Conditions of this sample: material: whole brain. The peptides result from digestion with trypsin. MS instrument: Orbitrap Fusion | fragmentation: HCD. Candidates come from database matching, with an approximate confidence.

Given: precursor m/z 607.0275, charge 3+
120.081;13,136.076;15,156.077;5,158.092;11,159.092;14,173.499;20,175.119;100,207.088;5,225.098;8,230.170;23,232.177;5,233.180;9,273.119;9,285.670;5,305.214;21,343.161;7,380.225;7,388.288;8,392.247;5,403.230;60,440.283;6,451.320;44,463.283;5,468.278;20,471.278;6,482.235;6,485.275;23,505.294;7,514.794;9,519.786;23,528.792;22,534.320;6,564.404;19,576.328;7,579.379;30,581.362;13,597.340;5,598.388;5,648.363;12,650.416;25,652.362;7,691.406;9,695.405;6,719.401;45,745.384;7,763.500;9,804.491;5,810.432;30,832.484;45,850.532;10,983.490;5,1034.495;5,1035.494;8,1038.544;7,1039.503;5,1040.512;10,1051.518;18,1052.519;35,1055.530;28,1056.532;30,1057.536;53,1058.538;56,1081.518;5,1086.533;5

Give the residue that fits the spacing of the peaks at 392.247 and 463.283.
Peak-to-peak difference 71.036; matches alanine (A), residue mass 71.037.

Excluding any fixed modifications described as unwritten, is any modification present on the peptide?
Yep: a TMTpro tag on the N-terminus and a TMTpro tag on K14.

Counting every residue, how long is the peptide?
It has 14 residues.

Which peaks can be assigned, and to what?
451.320: y1, 579.379: y3, 650.416: y4, 763.500: y5, 850.532: y6, 392.247: b1, 463.283: b2, 534.320: b3, 648.363: b5, 719.401: b6, 832.484: b7, 485.275: b8^2+, 528.792: b9^2+, 519.786: b9-18^2+, 576.328: b10-18^2+, 691.406: a6, 804.491: a7, 305.214: whole tag

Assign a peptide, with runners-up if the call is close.
(+304.21)-SAAGGALHSLAGAK(+304.21)
ID confidence: secure

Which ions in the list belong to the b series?
b1, b2, b3, b5, b6, b7, b8 and b9.

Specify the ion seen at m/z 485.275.
The peak at m/z 485.275 is assigned to b8^2+, which represents the first 8 residues (SAAGGALH), charge 2+.